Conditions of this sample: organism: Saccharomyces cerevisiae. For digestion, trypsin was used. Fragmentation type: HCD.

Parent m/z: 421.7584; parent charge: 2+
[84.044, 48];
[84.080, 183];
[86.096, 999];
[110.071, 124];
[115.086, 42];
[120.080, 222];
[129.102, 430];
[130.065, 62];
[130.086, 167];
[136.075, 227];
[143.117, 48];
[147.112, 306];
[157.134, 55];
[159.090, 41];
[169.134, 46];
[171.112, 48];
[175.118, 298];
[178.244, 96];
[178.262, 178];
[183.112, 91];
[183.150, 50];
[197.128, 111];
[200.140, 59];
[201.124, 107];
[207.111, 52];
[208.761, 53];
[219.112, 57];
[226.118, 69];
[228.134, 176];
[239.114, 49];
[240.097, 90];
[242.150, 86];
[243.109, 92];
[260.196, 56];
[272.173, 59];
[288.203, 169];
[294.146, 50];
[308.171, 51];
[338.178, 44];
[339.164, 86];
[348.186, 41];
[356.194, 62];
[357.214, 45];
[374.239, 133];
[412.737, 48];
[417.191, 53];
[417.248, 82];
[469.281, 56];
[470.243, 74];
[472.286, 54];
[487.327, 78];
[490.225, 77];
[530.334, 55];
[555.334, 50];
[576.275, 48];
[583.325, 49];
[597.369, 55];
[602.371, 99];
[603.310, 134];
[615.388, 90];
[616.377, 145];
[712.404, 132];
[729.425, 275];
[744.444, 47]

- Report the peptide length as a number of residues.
  Peptide length = 7 residues.

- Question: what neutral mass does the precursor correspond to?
  841.502 Da, i.e. (m/z − 1.00728) × 2.

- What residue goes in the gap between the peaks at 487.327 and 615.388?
  The residue matching the gap of 128.061 is glutamine (Q), residue mass 128.059.

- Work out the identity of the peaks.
  86.10: imm L/I
129.10: y1-H2O
147.11: y1
729.43: y6
84.08: imm K-NH3
228.13: b2
130.09: y1-NH3
374.24: y3
712.40: y6-NH3
615.39: y5
339.16: b3-NH3
487.33: y4
356.19: b3
200.14: a2
260.20: y2
469.28: b4
583.33: b5
84.04: imm Q-NH3
357.21: y3-NH3
338.18: b3-H2O

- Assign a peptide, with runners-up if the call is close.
  INQINLK (secure)

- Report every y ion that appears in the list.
  y1, y2, y3, y4, y5 and y6.